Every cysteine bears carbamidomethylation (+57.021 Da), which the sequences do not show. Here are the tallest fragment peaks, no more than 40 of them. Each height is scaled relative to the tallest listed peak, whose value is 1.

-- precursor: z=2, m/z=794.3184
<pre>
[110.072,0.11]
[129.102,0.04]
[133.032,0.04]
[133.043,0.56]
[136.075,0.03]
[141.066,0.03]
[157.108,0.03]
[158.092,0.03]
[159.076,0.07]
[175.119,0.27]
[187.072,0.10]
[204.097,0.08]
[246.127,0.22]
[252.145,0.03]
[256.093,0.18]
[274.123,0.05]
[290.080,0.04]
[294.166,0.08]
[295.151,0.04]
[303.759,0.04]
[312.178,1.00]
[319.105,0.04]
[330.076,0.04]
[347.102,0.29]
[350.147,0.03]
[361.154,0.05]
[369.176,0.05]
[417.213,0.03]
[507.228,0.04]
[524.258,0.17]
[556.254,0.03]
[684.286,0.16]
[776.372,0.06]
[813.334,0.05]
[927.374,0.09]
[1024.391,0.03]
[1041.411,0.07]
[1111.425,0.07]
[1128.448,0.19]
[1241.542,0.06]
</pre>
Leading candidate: GECLSNNECPDHR (prob. 0.99)
Modifications: only the fixed ones
Theoretical neutral mass: 1586.6202 Da
Precursor mass error: +1.3 ppm
Cleavages seen: 10 of 12
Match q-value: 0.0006
Species: Drosophila melanogaster
Order taken from the database: G1-E2, P10-D11
Annotation: y2+ (312.178); imm C(cam) (133.043); b3+ (347.102); y1+ (175.119); CL-CO internal (246.127); y9+ (1128.448); y4+ (524.258); y5+ (684.286); imm H (110.072); b2+ (187.072); y7+ (927.374); y2-H2O+ (294.166); a2+ (159.076); y8+ (1041.411); y9-NH3+ (1111.425); y10+ (1241.542); CLS internal (361.154); y6+ (813.334); CL internal (274.123); EC internal (290.080); y2-NH3+ (295.151); a3+ (319.105); y4-NH3+ (507.228); y8-NH3+ (1024.391); y1-NH3+ (158.092); PDH internal (350.147); y1-H2O+ (157.108)

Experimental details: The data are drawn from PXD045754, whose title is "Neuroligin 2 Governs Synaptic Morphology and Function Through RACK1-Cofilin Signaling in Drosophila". The analysed material came from Drosophila melanogaster. Sample details: extract: affinity pull-down. Digestion of the proteins employed trypsin. Acquired on Q Exactive with HCD.